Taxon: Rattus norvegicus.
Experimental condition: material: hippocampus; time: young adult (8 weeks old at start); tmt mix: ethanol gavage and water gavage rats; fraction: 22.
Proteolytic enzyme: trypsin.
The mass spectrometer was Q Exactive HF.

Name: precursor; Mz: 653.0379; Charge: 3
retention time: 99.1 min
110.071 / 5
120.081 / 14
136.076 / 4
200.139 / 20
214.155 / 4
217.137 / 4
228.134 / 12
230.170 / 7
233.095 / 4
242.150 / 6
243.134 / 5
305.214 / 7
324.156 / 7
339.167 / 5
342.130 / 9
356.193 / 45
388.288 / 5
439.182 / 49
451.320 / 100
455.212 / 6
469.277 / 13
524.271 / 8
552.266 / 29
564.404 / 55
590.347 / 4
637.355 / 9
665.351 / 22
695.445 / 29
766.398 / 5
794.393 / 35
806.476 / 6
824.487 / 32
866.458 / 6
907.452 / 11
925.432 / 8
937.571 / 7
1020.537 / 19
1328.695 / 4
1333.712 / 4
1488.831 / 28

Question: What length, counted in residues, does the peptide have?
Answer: The peptide is 14 residues long.

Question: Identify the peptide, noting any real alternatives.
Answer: NLQIPPEDLIEMLK(+304.21), probability 99%

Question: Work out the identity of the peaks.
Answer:
200.139,a2+
214.155,internal-LQ-CO
228.134,b2+
242.150,internal-LQ
243.134,internal-IE
305.214,intact tag
324.156,internal-PPE
339.167,b3-NH3+
342.130,internal-PED
356.193,b3+
439.182,internal-PPED
451.320,y1+
455.212,internal-PEDL
469.277,b4+
552.266,internal-PPEDL
564.404,y2+
665.351,internal-PPEDLI
695.445,y3+
806.476,y4-H2O+
824.487,y4+
907.452,b8+
937.571,y5+
1020.537,b9+
1488.831,y10+

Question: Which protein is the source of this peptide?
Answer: Secretogranin-2 (Scg2, P10362), residues 359 to 372.

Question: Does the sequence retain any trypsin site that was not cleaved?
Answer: None.

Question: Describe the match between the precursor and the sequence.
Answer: Error in ppm: -0.4 (calculated m/z 653.0382).